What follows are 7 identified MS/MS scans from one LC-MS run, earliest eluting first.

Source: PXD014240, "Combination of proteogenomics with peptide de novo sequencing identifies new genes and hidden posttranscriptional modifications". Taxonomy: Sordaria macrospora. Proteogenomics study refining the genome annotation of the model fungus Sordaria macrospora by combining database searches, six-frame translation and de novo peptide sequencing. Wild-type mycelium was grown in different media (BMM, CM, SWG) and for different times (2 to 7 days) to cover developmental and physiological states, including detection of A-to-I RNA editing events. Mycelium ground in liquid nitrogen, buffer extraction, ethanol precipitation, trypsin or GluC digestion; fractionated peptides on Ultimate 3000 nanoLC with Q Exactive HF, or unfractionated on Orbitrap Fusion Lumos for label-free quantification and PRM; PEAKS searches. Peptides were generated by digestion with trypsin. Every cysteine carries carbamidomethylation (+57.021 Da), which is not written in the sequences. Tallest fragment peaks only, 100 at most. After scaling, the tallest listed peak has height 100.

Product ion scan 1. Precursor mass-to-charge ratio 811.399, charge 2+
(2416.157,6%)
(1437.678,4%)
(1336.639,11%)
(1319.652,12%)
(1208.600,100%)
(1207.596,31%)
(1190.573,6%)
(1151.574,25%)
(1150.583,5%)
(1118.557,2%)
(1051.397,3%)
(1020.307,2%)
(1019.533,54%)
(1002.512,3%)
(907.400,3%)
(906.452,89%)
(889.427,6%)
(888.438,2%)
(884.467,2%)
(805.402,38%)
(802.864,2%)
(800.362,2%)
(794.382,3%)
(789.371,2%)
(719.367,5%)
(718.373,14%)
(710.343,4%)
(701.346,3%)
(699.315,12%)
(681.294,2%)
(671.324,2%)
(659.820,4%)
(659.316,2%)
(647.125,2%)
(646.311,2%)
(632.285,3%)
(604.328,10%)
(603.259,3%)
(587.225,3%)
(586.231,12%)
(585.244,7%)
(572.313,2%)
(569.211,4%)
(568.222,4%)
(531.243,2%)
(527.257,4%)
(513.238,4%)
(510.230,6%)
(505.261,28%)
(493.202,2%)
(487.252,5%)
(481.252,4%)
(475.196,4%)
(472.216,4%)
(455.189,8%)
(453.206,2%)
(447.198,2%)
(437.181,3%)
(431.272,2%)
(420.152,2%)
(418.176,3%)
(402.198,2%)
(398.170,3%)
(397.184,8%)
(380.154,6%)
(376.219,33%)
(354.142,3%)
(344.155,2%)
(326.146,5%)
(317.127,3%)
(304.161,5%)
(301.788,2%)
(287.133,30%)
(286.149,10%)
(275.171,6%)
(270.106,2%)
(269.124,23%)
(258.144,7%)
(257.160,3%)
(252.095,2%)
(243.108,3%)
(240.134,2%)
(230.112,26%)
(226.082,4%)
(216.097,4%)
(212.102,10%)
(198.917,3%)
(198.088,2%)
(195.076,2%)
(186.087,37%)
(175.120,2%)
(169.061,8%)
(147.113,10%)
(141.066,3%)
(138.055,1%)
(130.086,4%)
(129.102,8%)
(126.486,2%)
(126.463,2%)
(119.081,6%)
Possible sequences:
1) ANTQGMITSNVETQK - 0.99
Measured neutral mass: 1620.783 Da
What each peak is: 129.102 = y1-18, 130.086 = y1-17, 147.113 = y1, 169.061 = b2-17, 186.087 = b2, 198.088 = int NT-18, 212.102 = int TQ-18, 216.097 = int NT, 230.112 = int TQ, 257.160 = y2-18, 258.144 = y2-17, 269.124 = b3-18, 270.106 = b3-17, 275.171 = y2, 287.133 = b3, 317.127 = int QGM, 326.146 = int NTQ-18, 344.155 = int NTQ, 376.219 = y3, 397.184 = b4-18, 398.170 = b4-17, 402.198 = int TSNV, 418.176 = int TQGM, 455.189 = b5-17, 472.216 = b5, 487.252 = y4-18, 505.261 = y4, 585.244 = b6-18, 586.231 = b6-17, 603.259 = b6, 604.328 = y5, 659.820 = y12-17^2, 699.315 = b7-17, 701.346 = y6-17, 710.343 = y13-17^2, 718.373 = y6, 800.362 = b8-17, 805.402 = y7, 888.438 = y8-18, 889.427 = y8-17, 906.452 = y8, 1002.512 = y9-17, 1019.533 = y9, 1150.583 = y10, 1190.573 = y11-17, 1207.596 = y11

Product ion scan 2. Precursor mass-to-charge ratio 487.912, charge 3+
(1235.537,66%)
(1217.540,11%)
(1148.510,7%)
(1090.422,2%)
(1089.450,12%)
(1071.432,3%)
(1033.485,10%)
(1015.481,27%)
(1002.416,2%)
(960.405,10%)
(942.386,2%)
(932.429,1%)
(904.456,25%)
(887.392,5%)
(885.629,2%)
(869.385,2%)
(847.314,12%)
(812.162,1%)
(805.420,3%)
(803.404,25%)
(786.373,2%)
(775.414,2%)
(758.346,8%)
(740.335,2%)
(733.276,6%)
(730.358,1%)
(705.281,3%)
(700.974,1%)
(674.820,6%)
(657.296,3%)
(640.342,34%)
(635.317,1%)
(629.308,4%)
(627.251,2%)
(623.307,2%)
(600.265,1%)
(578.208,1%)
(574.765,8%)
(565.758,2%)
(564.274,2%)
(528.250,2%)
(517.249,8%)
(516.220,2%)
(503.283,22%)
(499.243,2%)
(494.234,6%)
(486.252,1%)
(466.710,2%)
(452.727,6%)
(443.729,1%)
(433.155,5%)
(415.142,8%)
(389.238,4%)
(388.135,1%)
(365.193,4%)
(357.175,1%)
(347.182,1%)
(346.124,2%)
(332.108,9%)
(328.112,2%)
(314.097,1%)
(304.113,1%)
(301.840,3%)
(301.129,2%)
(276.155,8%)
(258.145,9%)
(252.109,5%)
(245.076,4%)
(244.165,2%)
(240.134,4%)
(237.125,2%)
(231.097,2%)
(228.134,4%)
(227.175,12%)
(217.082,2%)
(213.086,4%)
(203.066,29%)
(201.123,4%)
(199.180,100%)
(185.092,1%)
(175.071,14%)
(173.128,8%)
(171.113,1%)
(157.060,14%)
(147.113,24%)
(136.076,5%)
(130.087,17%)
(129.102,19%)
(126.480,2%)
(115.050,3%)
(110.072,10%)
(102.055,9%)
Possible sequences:
1) LISDETYHNLEK - 0.99
Measured neutral mass: 1460.714 Da
What each peak is: 102.055 = imm. E, 110.072 = imm. H, 129.102 = y1-18, 130.087 = y1-17, 136.076 = imm. Y, 147.113 = y1, 173.128 = int IS-28, 175.071 = int SD-28, 199.180 = a2, 201.123 = int IS, 203.066 = int SD, 213.086 = int ET-18, 217.082 = int DE-28, 227.175 = b2, 228.134 = int NL, 231.097 = int ET, 245.076 = int DE, 252.109 = int HN, 258.145 = y2-18, 276.155 = y2, 301.129 = int YH, 314.097 = int SDE-18, 328.112 = int DET-18, 332.108 = int SDE, 346.124 = int DET, 357.175 = int NLE, 365.193 = int HNL, 389.238 = y3, 433.155 = int SDET, 443.729 = y7-18^2, 452.727 = y7^2, 486.252 = y4-17, 494.234 = int HNLE, 503.283 = y4, 516.220 = int TYHN, 517.249 = y8^2, 528.250 = b9-18^2, 565.758 = y9-18^2, 574.765 = y9^2, 623.307 = y5-17, 640.342 = y5, 674.820 = y11^2, 786.373 = y6-17, 803.404 = y6, 904.456 = y7, 1015.481 = y8-18, 1033.485 = y8, 1148.510 = y9, 1217.540 = y10-18, 1235.537 = y10

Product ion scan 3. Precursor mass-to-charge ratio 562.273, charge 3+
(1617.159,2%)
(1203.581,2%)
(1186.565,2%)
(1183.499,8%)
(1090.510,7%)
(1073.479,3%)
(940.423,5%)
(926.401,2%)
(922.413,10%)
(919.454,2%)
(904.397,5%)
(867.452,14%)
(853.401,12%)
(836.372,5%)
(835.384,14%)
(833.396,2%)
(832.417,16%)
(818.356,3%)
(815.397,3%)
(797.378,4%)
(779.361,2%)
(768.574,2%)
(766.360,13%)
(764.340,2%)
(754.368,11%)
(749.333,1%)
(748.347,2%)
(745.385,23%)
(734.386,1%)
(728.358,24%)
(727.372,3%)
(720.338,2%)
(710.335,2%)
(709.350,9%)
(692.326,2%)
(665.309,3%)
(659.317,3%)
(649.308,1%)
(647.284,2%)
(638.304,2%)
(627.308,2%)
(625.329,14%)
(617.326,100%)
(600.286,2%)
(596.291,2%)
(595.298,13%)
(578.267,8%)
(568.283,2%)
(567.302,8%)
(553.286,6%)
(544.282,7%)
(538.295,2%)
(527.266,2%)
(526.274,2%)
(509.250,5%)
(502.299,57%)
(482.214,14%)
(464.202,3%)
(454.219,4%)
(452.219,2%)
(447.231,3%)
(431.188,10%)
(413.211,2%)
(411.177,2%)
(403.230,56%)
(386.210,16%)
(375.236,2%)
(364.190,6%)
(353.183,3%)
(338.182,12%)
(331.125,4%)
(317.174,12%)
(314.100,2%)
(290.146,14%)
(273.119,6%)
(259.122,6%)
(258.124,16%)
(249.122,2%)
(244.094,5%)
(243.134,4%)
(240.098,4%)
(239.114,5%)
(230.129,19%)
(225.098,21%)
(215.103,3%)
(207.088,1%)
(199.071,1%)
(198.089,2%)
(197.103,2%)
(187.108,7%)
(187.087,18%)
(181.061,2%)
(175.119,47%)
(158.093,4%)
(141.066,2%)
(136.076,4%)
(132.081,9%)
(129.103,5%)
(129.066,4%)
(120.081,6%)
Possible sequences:
1) AWSHINGSSQDVLDR - 0.99
Measured neutral mass: 1683.797 Da
What each peak is: 158.093 = y1-17, 175.119 = y1, 187.108 = int DV-28, 197.103 = int SH-28, 207.088 = int SH-18, 215.103 = int DV, 225.098 = int SH, 230.129 = a2, 244.094 = int QD, 258.124 = b2, 273.119 = y2-17, 290.146 = y2, 331.125 = int SQD, 338.182 = int SHI, 364.190 = y6-18^2, 403.230 = y3, 411.177 = int WSH, 454.219 = a4, 464.202 = b4-18, 482.214 = b4, 502.299 = y4, 567.302 = a5, 595.298 = b5, 617.326 = y5, 709.350 = b6, 727.372 = y6-18, 728.358 = y6-17, 745.385 = y6, 748.347 = b7-18, 749.333 = b7-17, 766.360 = b7, 815.397 = y7-17, 832.417 = y7, 835.384 = b8-18, 836.372 = b8-17, 853.401 = b8, 919.454 = y8, 922.413 = b9-18, 940.423 = b9, 1073.479 = y10-17, 1090.510 = y10, 1183.499 = b11, 1186.565 = y11-17
Probable second peptide in the scan: QQLESYISR [z=2] - 375.236 = y3, 538.295 = y4, 625.329 = y5, 754.368 = y6, 867.452 = y7

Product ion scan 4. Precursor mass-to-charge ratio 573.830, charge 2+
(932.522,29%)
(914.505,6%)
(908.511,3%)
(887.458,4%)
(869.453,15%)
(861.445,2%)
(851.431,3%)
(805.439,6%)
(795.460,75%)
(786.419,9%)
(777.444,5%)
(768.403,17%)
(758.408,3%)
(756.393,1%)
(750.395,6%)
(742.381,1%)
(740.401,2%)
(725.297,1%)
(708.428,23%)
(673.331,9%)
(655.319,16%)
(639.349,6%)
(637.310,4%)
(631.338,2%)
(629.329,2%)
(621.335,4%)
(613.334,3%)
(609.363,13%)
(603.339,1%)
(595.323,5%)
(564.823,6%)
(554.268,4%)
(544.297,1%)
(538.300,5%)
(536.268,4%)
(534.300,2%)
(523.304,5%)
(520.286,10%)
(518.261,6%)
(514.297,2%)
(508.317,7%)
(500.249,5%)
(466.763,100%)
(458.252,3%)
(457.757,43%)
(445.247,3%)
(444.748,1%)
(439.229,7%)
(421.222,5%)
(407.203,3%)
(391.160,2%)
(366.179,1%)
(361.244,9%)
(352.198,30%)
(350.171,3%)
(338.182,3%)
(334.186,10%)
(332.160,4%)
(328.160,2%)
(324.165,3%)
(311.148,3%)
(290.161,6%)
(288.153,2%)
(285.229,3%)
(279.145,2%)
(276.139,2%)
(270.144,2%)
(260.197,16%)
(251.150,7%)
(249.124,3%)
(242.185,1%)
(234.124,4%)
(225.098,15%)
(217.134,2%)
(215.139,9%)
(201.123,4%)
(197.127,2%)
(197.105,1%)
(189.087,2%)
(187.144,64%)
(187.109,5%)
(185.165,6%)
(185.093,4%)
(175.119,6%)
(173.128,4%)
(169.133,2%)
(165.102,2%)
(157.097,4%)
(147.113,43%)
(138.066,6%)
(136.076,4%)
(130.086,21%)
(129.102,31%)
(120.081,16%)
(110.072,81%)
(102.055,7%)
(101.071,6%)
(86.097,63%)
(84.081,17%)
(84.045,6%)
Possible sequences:
1) TLHSVTFTIK - 0.99
Measured neutral mass: 1145.645 Da
What each peak is: 84.081 = imm. K-17, 86.097 = imm. L/I, 110.072 = imm. H, 120.081 = imm. F, 129.102 = y1-18, 130.086 = y1-17, 147.113 = y1, 173.128 = int VT-28, 187.109 = int SV, 187.144 = a2, 197.105 = int HS-28, 197.127 = b2-18, 201.123 = int VT, 215.139 = b2, 225.098 = int HS, 242.185 = y2-18, 249.124 = int TF, 251.150 = int LH, 260.197 = y2, 270.144 = int SVT-18, 288.153 = int SVT, 324.165 = int HSV, 332.160 = int TFT-18, 334.186 = b3-18, 338.182 = int LHS, 350.171 = int TFT, 352.198 = b3, 361.244 = y3, 421.222 = b4-18, 439.229 = b4, 457.757 = y8-18^2, 458.252 = y8-17^2, 466.763 = y8^2, 508.317 = y4, 514.297 = y9-18^2, 520.286 = b5-18, 523.304 = y9^2, 538.300 = b5, 564.823 = p-18^2, 609.363 = y5, 621.335 = b6-18, 639.349 = b6, 708.428 = y6, 768.403 = b7-18, 777.444 = y7-18, 786.419 = b7, 795.460 = y7, 869.453 = b8-18, 887.458 = b8, 914.505 = y8-18, 932.522 = y8

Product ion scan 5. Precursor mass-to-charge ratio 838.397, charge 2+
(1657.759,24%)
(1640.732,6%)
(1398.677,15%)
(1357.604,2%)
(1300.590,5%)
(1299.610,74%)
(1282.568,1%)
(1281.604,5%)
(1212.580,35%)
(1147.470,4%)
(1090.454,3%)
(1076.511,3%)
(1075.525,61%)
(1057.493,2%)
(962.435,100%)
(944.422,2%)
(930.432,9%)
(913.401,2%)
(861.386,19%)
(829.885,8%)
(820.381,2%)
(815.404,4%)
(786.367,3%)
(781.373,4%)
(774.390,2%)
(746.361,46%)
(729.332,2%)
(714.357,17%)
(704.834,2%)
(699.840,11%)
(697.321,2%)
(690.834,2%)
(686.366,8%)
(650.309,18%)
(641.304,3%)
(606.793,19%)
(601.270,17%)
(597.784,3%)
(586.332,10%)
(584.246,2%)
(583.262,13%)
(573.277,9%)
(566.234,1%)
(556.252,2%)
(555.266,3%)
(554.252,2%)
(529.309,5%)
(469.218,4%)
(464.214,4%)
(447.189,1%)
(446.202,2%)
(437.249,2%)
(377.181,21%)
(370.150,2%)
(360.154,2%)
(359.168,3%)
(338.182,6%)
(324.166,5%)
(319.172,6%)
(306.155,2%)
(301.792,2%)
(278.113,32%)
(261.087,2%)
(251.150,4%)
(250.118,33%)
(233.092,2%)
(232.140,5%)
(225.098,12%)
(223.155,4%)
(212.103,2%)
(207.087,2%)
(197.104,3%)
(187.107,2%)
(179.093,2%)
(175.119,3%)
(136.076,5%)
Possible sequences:
1) NYVSHITDCGPLSGR - 0.99
Measured neutral mass: 1674.779 Da
What each peak is: 136.076 = imm. Y, 175.119 = y1, 187.107 = int VS, 197.104 = int SH-28, 207.087 = int SH-18, 223.155 = int HI-28, 225.098 = int SH, 232.140 = y2, 250.118 = a2, 251.150 = int HI, 261.087 = b2-17, 278.113 = b2, 306.155 = int VSH-18, 319.172 = y3, 324.166 = int VSH, 338.182 = int SHI, 359.168 = b3-18, 360.154 = b3-17, 377.181 = b3, 437.249 = int VSHI, 446.202 = b4-18, 447.189 = b4-17, 464.214 = b4, 529.309 = y5, 573.277 = a5, 583.262 = b5-18, 584.246 = b5-17, 586.332 = y6, 597.784 = y11-18^2, 601.270 = b5, 606.793 = y11^2, 641.304 = y12-18^2, 650.309 = y12^2, 686.366 = a6, 690.834 = y13-18^2, 699.840 = y13^2, 714.357 = b6, 729.332 = y7-17, 746.361 = y7, 781.373 = y14^2, 815.404 = b7, 829.885 = p-17^2, 861.386 = y8, 913.401 = b8-17, 930.432 = b8, 944.422 = y9-18, 962.435 = y9, 1075.525 = y10, 1090.454 = b9, 1212.580 = y11, 1281.604 = y12-18, 1299.610 = y12, 1398.677 = y13

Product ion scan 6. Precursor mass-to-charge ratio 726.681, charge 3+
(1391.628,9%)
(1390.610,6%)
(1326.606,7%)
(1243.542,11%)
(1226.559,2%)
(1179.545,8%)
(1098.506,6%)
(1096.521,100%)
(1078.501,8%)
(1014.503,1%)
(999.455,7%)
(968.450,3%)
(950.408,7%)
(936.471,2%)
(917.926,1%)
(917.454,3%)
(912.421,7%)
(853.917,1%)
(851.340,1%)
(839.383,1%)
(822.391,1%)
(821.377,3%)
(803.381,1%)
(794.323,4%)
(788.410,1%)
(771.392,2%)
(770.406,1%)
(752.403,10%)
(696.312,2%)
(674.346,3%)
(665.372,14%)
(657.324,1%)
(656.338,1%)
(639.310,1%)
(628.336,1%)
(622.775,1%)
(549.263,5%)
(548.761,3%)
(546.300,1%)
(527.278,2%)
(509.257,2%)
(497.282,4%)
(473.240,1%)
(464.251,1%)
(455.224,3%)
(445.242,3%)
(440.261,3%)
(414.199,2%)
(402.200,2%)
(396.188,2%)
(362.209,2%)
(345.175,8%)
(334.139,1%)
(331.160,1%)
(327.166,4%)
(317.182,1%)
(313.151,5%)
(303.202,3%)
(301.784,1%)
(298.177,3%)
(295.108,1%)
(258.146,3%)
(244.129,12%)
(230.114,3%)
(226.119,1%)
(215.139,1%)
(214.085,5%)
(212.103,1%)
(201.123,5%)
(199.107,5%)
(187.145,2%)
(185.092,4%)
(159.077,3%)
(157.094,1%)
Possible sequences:
1) SGVTGATTLFM(ox)PSCSPAGHGVK - 0.99
Measured neutral mass: 2177.021 Da
What each peak is: 159.077 = int TG, 185.092 = int PS, 187.145 = int TL-28, 201.123 = int VT, 212.103 = int TGA-18, 215.139 = int TL, 226.119 = b3-18, 230.114 = int TGA, 244.129 = b3, 258.146 = int GVT, 295.108 = int FM(ox), 303.202 = y3, 313.151 = int SPAG, 317.182 = a4, 327.166 = b4-18, 331.160 = int TGAT, 345.175 = b4, 362.209 = int TLF, 402.200 = b5, 440.261 = y4, 445.242 = a6, 455.224 = b6-18, 473.240 = b6, 497.282 = y5, 548.761 = y11^2, 657.324 = b8-18, 665.372 = y7, 752.403 = y8, 770.406 = b9-18, 788.410 = b9, 912.421 = y9, 999.455 = y10, 1078.501 = y11-18, 1096.521 = y11, 1243.542 = y12, 1390.610 = y13

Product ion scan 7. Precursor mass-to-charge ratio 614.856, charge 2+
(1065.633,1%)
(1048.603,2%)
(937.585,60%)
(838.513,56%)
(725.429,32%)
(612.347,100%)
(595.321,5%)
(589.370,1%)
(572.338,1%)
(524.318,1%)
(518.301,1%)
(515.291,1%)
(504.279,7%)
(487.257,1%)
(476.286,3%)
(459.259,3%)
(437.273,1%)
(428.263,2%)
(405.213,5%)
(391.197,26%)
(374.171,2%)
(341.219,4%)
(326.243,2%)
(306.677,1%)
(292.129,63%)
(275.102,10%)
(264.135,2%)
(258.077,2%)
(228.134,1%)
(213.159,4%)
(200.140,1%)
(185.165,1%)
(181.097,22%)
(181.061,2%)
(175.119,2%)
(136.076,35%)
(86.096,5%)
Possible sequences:
1) YQVLLPSGPVR - 0.99
Measured neutral mass: 1227.697 Da
What each peak is: 86.096 = imm. L/I, 136.076 = imm. Y, 175.119 = y1, 185.165 = int VL-28, 200.140 = int QV-28, 213.159 = int VL, 228.134 = int QV, 264.135 = a2, 275.102 = b2-17, 292.129 = b2, 306.677 = y6^2, 326.243 = int VLL, 341.219 = int QVL, 374.171 = b3-17, 391.197 = b3, 428.263 = y4, 476.286 = a4, 487.257 = b4-17, 504.279 = b4, 515.291 = y5, 524.318 = y10-18^2, 595.321 = y6-17, 612.347 = y6, 725.429 = y7, 838.513 = y8, 937.585 = y9, 1048.603 = y10-17, 1065.633 = y10